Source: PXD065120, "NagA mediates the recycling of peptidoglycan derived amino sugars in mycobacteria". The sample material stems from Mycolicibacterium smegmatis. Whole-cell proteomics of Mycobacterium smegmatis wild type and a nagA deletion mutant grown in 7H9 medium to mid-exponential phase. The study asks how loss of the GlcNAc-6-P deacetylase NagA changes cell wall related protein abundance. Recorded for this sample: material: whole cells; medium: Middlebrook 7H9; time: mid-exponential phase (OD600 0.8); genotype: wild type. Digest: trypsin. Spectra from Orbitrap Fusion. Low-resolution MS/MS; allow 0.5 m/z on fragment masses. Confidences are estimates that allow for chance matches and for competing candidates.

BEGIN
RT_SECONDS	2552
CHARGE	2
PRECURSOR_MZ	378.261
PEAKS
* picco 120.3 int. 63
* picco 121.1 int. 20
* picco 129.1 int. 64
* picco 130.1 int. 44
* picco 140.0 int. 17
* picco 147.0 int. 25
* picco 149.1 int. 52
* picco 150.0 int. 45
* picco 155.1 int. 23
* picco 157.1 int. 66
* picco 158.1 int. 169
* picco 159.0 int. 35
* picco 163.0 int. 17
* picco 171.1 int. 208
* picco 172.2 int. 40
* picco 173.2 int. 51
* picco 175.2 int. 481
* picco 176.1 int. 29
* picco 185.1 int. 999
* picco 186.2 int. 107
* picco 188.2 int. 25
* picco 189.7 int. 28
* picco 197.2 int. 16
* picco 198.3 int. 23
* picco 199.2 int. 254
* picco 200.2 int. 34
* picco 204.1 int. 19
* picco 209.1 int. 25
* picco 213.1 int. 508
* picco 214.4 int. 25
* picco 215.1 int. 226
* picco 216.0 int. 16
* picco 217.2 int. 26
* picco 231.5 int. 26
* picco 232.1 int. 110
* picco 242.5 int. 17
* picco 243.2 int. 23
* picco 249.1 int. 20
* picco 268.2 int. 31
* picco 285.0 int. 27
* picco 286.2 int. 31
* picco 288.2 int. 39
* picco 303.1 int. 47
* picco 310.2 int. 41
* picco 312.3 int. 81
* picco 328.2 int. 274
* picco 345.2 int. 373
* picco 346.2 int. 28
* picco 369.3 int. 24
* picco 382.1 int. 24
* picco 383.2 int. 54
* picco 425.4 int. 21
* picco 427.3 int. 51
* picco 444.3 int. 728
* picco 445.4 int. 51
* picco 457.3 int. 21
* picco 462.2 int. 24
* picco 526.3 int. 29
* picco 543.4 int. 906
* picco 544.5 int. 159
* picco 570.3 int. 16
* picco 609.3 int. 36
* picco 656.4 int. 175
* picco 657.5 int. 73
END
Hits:
1. VLVVIGR: 98%
Elemental formula: C35H66N10O8; Intensity explained: 74%; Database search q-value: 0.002; Organism: Mycolicibacterium smegmatis; Neutral mass: 754.507 Da
Annotation:
y1 +R	175.2
y2 +G	232.1
y3 +I	345.2
y4 +V	444.3
y5 +V	543.4
y6 +L	656.4
b2 +VL	213.1
b3 +V	312.3
y1-H2O	157.1
y1-NH3	158.1
y2-NH3	215.1
y3-NH3	328.2
y4-NH3	427.3
a2	185.1
y4+i	445.4
y5+i	544.5
y6+i	657.5